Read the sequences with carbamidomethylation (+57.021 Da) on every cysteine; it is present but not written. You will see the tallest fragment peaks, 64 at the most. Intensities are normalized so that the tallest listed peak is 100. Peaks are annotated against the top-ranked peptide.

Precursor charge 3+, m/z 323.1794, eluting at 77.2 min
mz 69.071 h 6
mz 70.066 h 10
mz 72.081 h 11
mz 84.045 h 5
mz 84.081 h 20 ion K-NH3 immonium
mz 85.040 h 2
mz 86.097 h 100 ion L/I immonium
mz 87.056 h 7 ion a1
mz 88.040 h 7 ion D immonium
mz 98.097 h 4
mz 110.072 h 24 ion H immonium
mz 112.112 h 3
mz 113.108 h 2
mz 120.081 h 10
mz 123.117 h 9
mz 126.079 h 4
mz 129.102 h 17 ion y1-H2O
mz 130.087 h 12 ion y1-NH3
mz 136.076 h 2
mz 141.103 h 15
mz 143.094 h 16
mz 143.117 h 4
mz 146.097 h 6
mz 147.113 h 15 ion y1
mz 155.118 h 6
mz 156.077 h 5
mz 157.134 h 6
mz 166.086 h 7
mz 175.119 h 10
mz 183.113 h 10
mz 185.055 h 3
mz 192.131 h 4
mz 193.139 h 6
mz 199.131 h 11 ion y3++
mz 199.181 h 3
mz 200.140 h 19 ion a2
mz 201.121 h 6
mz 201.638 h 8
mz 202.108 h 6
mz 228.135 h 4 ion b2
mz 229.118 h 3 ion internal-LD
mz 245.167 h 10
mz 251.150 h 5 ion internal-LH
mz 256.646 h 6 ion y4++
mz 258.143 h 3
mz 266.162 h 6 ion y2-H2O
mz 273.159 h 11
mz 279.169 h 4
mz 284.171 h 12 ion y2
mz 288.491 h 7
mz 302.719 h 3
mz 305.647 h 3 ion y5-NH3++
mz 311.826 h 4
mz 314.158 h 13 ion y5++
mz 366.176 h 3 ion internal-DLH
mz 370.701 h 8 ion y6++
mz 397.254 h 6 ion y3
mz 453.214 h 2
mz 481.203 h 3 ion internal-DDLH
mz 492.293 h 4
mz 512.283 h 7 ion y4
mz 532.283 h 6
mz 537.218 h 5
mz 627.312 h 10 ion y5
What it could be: {"NILDDLHK": "99%"}
Elemental formula: C42H70N12O14
Theoretical neutral mass: 966.5134 Da
Precursor error: +3.0 ppm
Share of listed intensity explained: 56%
Species: Caenorhabditis elegans
Precursor neutral mass: 966.516 Da
Order not fixed by the main ion series: N1-I2

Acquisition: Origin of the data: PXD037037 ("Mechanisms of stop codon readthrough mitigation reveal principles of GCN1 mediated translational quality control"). Species in the dataset: Caenorhabditis elegans and Homo sapiens. For digestion, trypsin was used. The instrument in this experiment was Q Exactive HF; ions were fragmented by HCD.